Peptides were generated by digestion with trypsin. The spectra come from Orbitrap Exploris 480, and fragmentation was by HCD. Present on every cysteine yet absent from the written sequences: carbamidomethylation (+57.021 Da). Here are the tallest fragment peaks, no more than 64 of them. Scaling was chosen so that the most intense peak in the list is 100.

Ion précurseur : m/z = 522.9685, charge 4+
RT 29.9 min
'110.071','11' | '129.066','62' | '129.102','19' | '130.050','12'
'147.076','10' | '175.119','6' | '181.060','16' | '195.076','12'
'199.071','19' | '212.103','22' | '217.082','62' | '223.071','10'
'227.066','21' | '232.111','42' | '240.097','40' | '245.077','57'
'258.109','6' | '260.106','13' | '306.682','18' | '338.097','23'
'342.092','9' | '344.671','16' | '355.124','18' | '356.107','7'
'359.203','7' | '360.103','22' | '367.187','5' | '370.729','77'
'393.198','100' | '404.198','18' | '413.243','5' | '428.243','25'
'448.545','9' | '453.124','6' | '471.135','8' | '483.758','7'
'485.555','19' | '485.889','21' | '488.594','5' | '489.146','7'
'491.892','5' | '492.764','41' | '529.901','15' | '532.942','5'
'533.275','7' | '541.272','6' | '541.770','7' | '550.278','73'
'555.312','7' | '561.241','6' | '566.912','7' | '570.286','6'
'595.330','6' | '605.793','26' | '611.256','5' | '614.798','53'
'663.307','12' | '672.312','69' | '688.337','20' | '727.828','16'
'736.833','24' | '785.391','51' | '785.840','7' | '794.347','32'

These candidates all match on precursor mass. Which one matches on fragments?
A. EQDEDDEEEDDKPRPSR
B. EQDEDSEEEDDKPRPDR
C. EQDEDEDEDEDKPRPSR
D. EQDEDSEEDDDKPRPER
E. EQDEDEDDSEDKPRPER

The answer is C. Matched fragment ions of the b and y series: 13 for A, 6 for B, 16 for C, 6 for D and 9 for E.

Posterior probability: 99%
Marked peaks: 175.12 -> y1, 359.20 -> y3, 306.68 -> y5 2+, 370.73 -> y6 2+, 428.24 -> y7 2+, 492.76 -> y8 2+, 550.28 -> y9 2+, 367.19 -> y9 3+, 614.80 -> y10 2+, 672.31 -> y11 2+, 448.55 -> y11 3+, 736.83 -> y12 2+, 794.35 -> y13 2+, 529.90 -> y13 3+, 611.26 -> y15 3+, 258.11 -> b2, 595.33 -> y5-NH3, 483.76 -> y8-H2O 2+, 541.27 -> y9-H2O 2+, 541.77 -> y9-NH3 2+, 605.79 -> y10-H2O 2+, 663.31 -> y11-H2O 2+, 727.83 -> y12-H2O 2+, 785.84 -> y13-NH3 2+, 240.10 -> b2-H2O, 355.12 -> b3-H2O, 356.11 -> b3-NH3, 217.08 -> int DE-CO, 227.07 -> int DE-H2O, 245.08 -> int DE, 342.09 -> int DED-H2O, 360.10 -> int DED, 489.15 -> int DEDE